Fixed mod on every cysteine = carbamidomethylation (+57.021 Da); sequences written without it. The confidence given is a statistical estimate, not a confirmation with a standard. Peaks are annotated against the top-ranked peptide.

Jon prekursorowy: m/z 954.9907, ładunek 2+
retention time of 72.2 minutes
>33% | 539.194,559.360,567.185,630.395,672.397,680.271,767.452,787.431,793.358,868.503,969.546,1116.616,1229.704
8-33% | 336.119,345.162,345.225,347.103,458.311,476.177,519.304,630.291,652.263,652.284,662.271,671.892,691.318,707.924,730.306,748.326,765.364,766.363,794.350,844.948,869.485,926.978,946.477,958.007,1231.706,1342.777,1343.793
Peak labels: b3 = 336.12, internal CAL = 345.16, y3 = 345.23, internal DCA = 347.10, y4 = 458.31, a5 = 539.19, y5 = 559.36, b5 = 567.19, y6 = 630.40, b6-H2O = 662.27, y12 2+ = 671.89, b6 = 680.27, a7 = 765.36, y7 = 767.45, y14 2+ = 787.43, b7 = 793.36, y15 2+ = 844.95, y8 = 868.50, parent-NH3 2+ = 946.48, y9 = 969.55, y10 = 1116.62, y11 = 1229.70, y12 = 1342.78
Candidate sequences:
- GYDCALIFTTHATLLGR	confident, 99%
Modifications: only the fixed ones
Explained intensity: 76%
Bonds covered: 12 of 16
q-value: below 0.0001
Order not shown by the fragments: G1-Y2, C4-A5, L15-R17

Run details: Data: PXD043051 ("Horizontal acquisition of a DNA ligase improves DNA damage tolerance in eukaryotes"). Material from Adineta vaga was analysed. Sample conditions: material: whole animal soluble protein extract. Protein cleavage by trypsin. Measurements were performed with timsTOF Pro as the instrument.